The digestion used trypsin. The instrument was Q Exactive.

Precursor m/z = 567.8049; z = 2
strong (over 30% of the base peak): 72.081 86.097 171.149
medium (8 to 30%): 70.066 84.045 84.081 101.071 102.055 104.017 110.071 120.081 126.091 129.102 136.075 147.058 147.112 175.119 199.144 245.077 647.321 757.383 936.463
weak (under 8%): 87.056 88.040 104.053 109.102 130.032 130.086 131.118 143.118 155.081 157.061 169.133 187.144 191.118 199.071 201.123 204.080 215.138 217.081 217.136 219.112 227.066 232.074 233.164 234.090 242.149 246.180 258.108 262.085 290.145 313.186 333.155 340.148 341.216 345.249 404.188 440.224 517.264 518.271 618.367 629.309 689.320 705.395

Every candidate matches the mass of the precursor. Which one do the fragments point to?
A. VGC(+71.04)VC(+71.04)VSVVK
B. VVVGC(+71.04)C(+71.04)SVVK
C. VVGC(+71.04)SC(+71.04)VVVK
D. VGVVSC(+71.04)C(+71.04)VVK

C; VVGC(+71.04)SC(+71.04)VVVK. b and y ion matches: 5 for A, 6 for B, 9 for C and 5 for D.

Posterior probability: 99%
Ion assignments: 72.08 V immonium | 84.08 K-NH3 immonium | 129.10 y1-H2O | 130.09 y1-NH3 | 147.11 y1 | 171.15 a2 | 199.14 b2 | 246.18 y2 | 345.25 y3 | 440.22 y7++ | 518.27 y9++ | 618.37 y5 | 705.40 y6 | 936.46 y8